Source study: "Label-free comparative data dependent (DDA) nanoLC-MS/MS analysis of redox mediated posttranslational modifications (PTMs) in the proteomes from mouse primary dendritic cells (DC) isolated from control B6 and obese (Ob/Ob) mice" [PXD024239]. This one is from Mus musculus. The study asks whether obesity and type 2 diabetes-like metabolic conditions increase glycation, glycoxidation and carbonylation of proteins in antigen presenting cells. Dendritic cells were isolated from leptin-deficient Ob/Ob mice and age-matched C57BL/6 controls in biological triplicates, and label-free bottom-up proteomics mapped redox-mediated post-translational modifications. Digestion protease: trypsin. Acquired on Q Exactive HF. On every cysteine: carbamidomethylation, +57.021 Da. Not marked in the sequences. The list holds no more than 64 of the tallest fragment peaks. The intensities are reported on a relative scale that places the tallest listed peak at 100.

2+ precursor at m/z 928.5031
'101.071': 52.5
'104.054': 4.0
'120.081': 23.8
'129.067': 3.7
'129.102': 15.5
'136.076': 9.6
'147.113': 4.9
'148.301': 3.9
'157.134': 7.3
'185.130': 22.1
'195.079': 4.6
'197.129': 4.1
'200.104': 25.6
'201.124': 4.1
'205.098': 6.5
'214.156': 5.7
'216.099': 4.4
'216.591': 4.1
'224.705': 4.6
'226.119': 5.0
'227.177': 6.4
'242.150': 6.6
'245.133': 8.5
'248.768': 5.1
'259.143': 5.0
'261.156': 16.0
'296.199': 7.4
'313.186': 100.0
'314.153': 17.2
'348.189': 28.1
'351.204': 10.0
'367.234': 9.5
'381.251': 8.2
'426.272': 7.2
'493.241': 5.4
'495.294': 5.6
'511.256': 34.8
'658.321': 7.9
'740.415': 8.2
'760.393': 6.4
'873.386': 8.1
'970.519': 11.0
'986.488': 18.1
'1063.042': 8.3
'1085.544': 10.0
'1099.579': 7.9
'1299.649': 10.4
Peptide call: IAQLMSLIINTFYSNK
Reliability: 99%
Formula: C85H138N20O24S | Monoisotopic mass: 1854.9914 Da | Precursor error: +0.2 ppm | Share of listed intensity explained: 72% | Bonds covered: 10 of 15 | Precursor neutral mass: 1854.992 Da | Peptide ends: one end was not made by the enzyme | Order not shown by the fragments: I1-A2, M5-L7, I9-T11
Peak assignments:
'101.071': 52.5 "Imm-Q"
'104.054': 4.0 "Imm-M"
'120.081': 23.8 "Imm-F"
'129.067': 3.7 "?"
'129.102': 15.5 "y1-18"
'136.076': 9.6 "Imm-Y"
'147.113': 4.9 "y1"
'148.301': 3.9 "?"
'157.134': 7.3 "a2"
'185.130': 22.1 "b2"
'195.079': 4.6 "?"
'197.129': 4.1 "?"
'200.104': 25.6 "internal-AQ"
'201.124': 4.1 "internal-SL"
'205.098': 6.5 "?"
'214.156': 5.7 "internal-QL-28"
'216.099': 4.4 "internal-NT"
'216.591': 4.1 "?"
'224.705': 4.6 "?"
'226.119': 5.0 "?"
'227.177': 6.4 "internal-LI"
'242.150': 6.6 "internal-QL"
'245.133': 8.5 "internal-LM"
'248.768': 5.1 "?"
'259.143': 5.0 "?"
'261.156': 16.0 "y2"
'296.199': 7.4 "?"
'313.186': 100.0 "b3"
'314.153': 17.2 "?"
'348.189': 28.1 "y3"
'351.204': 10.0 "?"
'367.234': 9.5 "?"
'381.251': 8.2 "?"
'426.272': 7.2 "b4"
'493.241': 5.4 "y4-18"
'495.294': 5.6 "?"
'511.256': 34.8 "y4"
'658.321': 7.9 "y5"
'740.415': 8.2 "?"
'760.393': 6.4 "?"
'873.386': 8.1 "?"
'970.519': 11.0 "?"
'986.488': 18.1 "y8"
'1063.042': 8.3 "?"
'1085.544': 10.0 "?"
'1099.579': 7.9 "y9"
'1299.649': 10.4 "?"